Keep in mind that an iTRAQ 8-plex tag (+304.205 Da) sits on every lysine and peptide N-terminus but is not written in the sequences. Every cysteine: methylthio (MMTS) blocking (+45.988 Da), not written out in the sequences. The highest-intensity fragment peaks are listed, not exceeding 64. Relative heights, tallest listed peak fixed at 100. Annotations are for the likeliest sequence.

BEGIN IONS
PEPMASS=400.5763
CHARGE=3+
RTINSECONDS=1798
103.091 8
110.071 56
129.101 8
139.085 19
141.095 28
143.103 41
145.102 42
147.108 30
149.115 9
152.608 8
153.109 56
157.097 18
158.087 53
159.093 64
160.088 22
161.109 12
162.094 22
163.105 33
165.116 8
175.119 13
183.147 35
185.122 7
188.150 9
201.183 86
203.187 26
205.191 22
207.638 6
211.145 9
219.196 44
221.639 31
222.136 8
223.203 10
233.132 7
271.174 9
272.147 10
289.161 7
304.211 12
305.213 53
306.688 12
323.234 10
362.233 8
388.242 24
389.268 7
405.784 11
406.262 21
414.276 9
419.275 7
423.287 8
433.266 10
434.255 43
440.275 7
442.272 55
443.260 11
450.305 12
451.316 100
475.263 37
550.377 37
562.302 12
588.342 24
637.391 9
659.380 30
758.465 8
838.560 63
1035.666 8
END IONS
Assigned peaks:
y1+ +R: 175.119
y3+ +GG: 289.161
y5+ +SV: 475.263
y6+ +L: 588.342
y7+ +A: 659.380
b1+ +H: 442.272
b1++: 221.639
b2++ +V: 271.174
b3++ +A: 306.688
a1+: 414.276
immonium H: 110.071
cleaved tag: 305.213
Shortlist:
1. HVALSVGGR (0.99)
Calculated monoisotopic mass: 1198.7089 Da; Matched intensity: 22%; Bonds covered: 6 of 8; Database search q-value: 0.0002; From protein: NudC domain-containing protein 2 (NUDCD2, Q8WVJ2); Position in protein: 51-59; Observed mass: 1198.707 Da

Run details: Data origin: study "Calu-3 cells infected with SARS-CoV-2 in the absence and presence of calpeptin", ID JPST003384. The sample was sourced from Homo sapiens. Recorded for this sample: strain: Calu-3; material: cells. Protein cleavage by trypsin. MS/MS acquired on TripleTOF 5600.